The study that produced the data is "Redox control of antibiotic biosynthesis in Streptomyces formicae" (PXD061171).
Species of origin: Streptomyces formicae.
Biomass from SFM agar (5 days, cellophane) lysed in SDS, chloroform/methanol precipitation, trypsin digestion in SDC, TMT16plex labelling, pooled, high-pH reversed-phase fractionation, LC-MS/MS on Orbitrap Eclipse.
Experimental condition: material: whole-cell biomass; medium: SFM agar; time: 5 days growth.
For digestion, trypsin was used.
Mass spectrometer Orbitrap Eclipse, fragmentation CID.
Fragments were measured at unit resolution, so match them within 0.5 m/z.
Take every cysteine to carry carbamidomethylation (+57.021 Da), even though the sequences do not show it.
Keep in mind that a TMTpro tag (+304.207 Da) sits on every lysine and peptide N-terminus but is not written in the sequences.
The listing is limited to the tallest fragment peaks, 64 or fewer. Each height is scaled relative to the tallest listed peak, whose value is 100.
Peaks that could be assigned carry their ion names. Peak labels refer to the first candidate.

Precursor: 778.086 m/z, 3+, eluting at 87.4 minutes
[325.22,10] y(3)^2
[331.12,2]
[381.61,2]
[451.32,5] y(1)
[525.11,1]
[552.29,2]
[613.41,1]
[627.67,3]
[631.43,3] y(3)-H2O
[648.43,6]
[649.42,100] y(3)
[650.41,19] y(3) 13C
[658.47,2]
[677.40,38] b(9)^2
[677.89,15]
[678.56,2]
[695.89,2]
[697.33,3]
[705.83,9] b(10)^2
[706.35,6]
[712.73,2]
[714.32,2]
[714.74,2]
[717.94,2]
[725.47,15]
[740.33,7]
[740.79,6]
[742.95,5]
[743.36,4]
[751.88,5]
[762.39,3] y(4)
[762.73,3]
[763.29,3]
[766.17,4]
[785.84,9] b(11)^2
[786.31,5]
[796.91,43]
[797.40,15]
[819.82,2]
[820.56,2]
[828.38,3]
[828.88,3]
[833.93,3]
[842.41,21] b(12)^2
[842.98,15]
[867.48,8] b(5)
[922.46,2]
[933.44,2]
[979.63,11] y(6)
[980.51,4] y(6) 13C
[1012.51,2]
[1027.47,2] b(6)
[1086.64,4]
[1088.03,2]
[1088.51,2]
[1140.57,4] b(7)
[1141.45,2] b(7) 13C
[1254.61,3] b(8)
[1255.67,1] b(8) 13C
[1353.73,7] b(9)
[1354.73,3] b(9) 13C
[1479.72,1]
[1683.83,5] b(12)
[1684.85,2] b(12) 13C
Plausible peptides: {"YWGGVCLNVGCIPTK": "99%"}
Modifications: only the fixed ones; Elemental formula: C93[13C]14H168N22[15N]4O27S2; Share of listed intensity explained: 56%; Cleavages seen: 9 of 14; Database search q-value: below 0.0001; Neutral mass: 2331.236 Da